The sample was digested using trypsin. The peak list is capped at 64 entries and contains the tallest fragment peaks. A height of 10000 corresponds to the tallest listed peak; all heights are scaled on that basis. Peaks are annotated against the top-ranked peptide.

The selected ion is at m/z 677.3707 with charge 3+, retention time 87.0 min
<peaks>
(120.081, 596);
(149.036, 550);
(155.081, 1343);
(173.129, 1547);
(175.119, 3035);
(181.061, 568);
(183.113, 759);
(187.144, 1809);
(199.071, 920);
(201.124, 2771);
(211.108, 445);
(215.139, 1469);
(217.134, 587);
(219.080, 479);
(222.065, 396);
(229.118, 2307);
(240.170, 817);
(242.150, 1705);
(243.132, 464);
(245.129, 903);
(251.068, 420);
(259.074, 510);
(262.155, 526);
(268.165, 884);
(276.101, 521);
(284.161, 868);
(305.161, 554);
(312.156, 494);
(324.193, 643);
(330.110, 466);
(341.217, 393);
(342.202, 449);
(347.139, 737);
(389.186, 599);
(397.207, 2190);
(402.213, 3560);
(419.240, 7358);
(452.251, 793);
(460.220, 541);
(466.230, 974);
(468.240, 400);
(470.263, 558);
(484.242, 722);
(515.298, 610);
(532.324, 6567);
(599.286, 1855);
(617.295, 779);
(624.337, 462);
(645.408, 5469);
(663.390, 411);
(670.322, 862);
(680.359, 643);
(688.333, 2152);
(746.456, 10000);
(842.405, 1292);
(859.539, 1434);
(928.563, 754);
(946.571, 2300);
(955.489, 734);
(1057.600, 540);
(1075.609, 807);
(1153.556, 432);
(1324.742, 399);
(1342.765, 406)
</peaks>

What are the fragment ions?
175.12,y1 +R
419.24,y3 +PF
532.32,y4 +I
645.41,y5 +I
746.46,y6 +T
859.54,y7 +L
946.57,y8 +S
1075.61,y9 +E
1342.77,y12 +PGL
229.12,b2 +EV
342.20,b3 +L
470.26,b4 +Q
617.30,b5 +M(+15.99)
688.33,b6 +A
842.41,b8 +PG
955.49,b9 +L
305.16,y2-NH3
402.21,y3-NH3
515.30,y4-NH3
928.56,y8-H2O
1057.60,y9-H2O
211.11,b2-H2O
324.19,b3-H2O
452.25,b4-H2O
599.29,b5-H2O
624.34,b6-CH4SO
670.32,b6-H2O
1153.56,b11-H2O
201.12,a2
155.08,PG internal
187.14,LT-CO internal
215.14,LT internal
217.13,PF-CO internal
219.08,M(+15.99)A internal
242.15,LQ internal
243.13,LE internal
245.13,PF internal
268.17,PGL internal
276.10,QM(+15.99) internal
341.22,VLQ internal
347.14,QM(+15.99)A internal
389.19,LQM(+15.99) internal
397.21,PGLE internal
460.22,LQM(+15.99)A internal
484.24,PGLES internal
120.08,imm. F

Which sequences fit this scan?
1. EVLQM(+15.99)APGLESLTIIPFR, firm, 99%